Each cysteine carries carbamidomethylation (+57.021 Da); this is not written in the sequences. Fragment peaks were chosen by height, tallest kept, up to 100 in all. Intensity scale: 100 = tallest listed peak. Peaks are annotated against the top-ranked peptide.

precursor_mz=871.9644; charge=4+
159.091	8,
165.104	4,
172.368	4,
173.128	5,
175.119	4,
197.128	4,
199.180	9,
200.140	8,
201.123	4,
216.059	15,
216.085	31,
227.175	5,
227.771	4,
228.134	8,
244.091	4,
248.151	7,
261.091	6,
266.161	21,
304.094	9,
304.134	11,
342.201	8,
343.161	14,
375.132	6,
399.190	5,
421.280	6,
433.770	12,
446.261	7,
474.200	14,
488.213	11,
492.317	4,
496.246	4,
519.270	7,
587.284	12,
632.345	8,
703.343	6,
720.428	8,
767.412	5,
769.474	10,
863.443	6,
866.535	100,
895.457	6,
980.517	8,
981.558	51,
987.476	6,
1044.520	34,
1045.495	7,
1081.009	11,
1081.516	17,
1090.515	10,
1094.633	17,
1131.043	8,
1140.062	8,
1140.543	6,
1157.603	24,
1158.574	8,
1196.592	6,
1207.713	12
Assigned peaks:
ion	m/z
y4	446.261
y7 +PLI	769.474
y8 +P	866.535
y8 2+	433.770
y9 +D	981.558
y10 +L	1094.633
y11 +L	1207.713
b2 +HK	266.161
b2-H2O	248.151
b17-NH3 2+	987.476
b19-H2O 2+	1081.009
b19-NH3 2+	1081.516
b20-NH3 2+	1131.043
int(VT-CO)	173.128
int(LL-CO)	199.180
int(VT)	201.123
int(LL)	227.175
int(LLD)	342.201
int(PPLI)	421.280
int(PPLIA)	492.317
immonium W	159.091
Hits:
  HKPWLEPTYHGLVTESDSTVLLDPPLIALDK: tentative
Neutral mass: 3483.828 Da

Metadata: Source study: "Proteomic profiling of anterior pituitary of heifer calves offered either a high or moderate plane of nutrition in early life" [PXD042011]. Organism: Bos taurus. Conditions of this sample: material: anterior pituitary; time: 21 weeks of age. Peptides were generated by digestion with trypsin. Note that the data were acquired on Q Exactive HF with HCD fragmentation.